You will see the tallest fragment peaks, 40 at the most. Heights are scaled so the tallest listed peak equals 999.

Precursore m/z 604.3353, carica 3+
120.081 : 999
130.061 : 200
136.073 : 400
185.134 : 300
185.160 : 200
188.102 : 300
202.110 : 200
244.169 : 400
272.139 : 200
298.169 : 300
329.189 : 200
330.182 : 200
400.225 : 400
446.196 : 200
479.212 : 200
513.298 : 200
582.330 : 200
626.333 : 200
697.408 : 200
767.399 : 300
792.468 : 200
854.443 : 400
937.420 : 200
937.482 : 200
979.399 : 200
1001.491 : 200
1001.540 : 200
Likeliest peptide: NTIALPSLFSAAFSFPK
Reliability: 99%
Modifications: none; Molecular formula: C87H131N19O23; Precursor mass error: +9.7 ppm; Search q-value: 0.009; Stretches of unproven order: N1-I3, P6-S7, A11-F15, P16-K17
Explained peaks:
| m/z | ion |
|---|---|
| 244.169 | y2 |
| 767.399 | y7 |
| 854.443 | y8 |
| 1001.491 | y9 |
| 329.189 | b3 |
| 400.225 | b4 |
| 513.298 | b5 |
| 697.408 | b7 |
| 792.468 | b8-H2O |
| 188.102 | a2 |
| 185.134 | internal IA |
| 120.081 | immonium F |

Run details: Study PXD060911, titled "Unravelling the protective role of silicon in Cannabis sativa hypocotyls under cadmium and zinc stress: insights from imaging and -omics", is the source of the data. Origin (species): Cannabis sativa. The study asks how cadmium and zinc stress affect bast fibre formation in young hemp hypocotyls, and whether silicon protects against them. Plants were grown as control, silicon alone, cadmium, cadmium plus silicon, zinc, and zinc plus silicon, with 4 biological replicates each. Hypocotyl cell wall proteins were extracted in fractions and analysed by proteomics alongside microscopy. About 50 mg hypocotyl lysed (PreOmics iST), homogenized, sequentially extracted into 3 cell wall protein fractions, Bradford quantified, 50 µg digested (iST); nanoLC (Eksigent NanoLC-425) coupled to TripleTOF 6600+. Sample conditions: material: hypocotyl; treatment: control. Proteins were cut into peptides with trypsin. For these measurements the instrument was TripleTOF 6600 and fragmentation was done by CID.